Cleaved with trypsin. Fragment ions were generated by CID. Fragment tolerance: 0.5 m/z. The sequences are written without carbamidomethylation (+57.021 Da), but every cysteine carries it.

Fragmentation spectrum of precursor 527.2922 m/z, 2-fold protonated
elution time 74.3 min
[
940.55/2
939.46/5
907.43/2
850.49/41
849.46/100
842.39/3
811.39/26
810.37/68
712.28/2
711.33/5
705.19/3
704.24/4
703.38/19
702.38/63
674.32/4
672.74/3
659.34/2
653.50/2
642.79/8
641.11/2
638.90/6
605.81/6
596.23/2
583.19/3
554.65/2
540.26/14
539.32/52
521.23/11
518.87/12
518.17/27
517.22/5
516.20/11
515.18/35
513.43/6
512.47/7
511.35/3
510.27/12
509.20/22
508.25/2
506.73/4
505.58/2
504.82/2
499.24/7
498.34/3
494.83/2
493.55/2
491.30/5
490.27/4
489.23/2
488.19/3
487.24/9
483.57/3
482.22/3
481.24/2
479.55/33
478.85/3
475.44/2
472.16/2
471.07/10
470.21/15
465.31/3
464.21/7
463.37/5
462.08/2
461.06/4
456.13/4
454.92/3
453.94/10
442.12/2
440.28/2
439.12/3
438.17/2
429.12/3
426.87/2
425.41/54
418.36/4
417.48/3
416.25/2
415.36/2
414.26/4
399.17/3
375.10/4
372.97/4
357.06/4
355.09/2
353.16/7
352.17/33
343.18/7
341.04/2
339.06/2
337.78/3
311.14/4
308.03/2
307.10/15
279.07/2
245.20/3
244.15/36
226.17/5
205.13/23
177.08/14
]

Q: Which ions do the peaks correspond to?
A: 244.15 = y2, 343.18 = y3, 539.32 = y5, 702.38 = y6, 849.46 = y7, 425.41 = y7^2+, 205.13 = b2, 352.17 = b3, 515.18 = b4, 711.33 = b6, 810.37 = b7, 907.43 = b8, 226.17 = y2-H2O, 177.08 = a2, 487.24 = a4, 518.17 = precursor-H2O^2+, 353.16 = b3 iso1, 516.20 = b4 iso1, 540.26 = y5 iso1, 703.38 = y6 iso1, 712.28 = b6 iso1, 811.39 = b7 iso1, 850.49 = y7 iso1

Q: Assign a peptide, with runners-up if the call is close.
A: GFFYPVVPK
Confidence in the match: 0.99
Also possible: none found

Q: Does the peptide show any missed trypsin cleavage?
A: It has none.

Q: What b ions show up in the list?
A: b2, b3, b4, b6, b7 and b8.